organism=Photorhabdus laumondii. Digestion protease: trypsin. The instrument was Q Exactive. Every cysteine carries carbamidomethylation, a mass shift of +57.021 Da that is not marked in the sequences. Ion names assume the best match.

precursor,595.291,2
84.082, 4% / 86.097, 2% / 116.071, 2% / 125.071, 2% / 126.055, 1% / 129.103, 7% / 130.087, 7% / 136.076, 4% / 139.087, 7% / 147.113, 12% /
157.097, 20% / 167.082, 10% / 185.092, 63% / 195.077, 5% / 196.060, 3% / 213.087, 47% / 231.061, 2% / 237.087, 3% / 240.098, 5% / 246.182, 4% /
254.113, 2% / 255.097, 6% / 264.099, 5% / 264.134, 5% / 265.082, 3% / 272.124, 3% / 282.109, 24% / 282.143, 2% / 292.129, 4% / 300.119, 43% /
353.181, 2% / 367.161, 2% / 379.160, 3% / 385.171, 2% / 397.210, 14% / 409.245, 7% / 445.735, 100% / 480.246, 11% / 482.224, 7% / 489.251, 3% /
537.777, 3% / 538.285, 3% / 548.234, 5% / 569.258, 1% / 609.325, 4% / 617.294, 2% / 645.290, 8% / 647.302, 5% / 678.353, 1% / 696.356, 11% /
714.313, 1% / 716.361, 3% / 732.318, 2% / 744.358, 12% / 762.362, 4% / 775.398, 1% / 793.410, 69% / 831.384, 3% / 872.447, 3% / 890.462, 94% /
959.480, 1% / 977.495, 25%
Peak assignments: 147.113 is y1, 246.182 is y2, 409.245 is y3, 538.285 is y4, 609.325 is y5, 696.356 is y6, 793.410 is y7, 397.210 is y7++, 890.462 is y8, 445.735 is y8++, 977.495 is y9, 489.251 is y9++, 537.777 is y10++, 213.087 is b2, 300.119 is b3, 129.103 is y1-H2O, 130.087 is y1-NH3, 678.353 is y6-H2O, 775.398 is y7-H2O, 872.447 is y8-H2O, 959.480 is y9-H2O, 480.246 is y9-H2O++, 195.077 is b2-H2O, 282.109 is b3-H2O, 379.160 is b4-H2O, 185.092 is a2, 272.124 is a3, 264.134 is int PSP-H2O, 282.143 is int PSP, 353.181 is int PPSA, 385.171 is int PSAE, 482.224 is int PPSAE, 548.234 is int PSAEY, 645.290 is int PPSAEY, 647.302 is int PSAEYV, 84.082 is imm. K-NH3, 136.076 is imm. Y
First choice: DPSPPSAEYVK, 99%
Modified residues: none | Molecular formula: C53H80N12O19 | Calculated mass: 1188.5663 Da | Protein match: Inositol 2-dehydrogenase (iolG, A0A6L9JH77) | Species: Photorhabdus laumondii | Neutral mass: 1188.567 Da | Residues whose order the peaks leave open: none